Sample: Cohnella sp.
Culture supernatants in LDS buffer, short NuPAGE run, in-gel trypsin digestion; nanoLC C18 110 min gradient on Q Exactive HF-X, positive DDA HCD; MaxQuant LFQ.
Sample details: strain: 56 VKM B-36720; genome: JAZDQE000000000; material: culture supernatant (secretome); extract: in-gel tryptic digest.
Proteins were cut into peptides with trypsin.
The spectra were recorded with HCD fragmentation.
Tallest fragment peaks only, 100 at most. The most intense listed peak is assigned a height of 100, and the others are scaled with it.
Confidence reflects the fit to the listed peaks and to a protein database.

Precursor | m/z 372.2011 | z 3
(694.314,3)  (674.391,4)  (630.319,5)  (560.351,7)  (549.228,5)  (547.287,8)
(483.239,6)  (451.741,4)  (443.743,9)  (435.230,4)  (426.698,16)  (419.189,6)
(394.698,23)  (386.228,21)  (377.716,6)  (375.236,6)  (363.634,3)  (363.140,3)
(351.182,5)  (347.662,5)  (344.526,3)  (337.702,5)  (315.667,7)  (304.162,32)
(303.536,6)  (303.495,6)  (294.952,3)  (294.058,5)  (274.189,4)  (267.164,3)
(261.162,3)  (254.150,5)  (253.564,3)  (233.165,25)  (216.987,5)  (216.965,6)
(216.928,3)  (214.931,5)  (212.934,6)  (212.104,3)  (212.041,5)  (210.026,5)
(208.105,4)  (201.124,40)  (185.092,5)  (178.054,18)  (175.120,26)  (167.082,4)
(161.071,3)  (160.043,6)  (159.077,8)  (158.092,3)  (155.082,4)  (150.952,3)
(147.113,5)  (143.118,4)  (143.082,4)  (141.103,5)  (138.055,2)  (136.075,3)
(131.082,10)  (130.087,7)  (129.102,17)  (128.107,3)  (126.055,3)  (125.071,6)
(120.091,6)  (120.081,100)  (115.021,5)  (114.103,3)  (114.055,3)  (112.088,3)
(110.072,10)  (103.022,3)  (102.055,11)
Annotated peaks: 175.120 y1 +R; 375.236 y3 +VT; 560.351 y5 +GK; 674.391 y6 +N; 337.702 y6^2; 386.228 y7^2 +P; 443.743 y8^2 +D; 158.092 y1-17; 377.716 y7-17^2; 435.230 y8-17^2; 201.124 a2; 112.088 R-17 immonium
Ranked matches:
- DIDPNGKVTR	0.98
Formula: C46H79N15O17
Monoisotopic mass: 1113.5778 Da
Error: +3.3 ppm
Matched intensity: 21%
Bonds covered: 6 of 9
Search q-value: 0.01
Source protein: S-layer homology domain-containing protein (KB449_16070, A0ABT6TI58)
Protein positions: 121-130
Order not fixed by the main ion series: D1-I2, G6-K7, V8-T9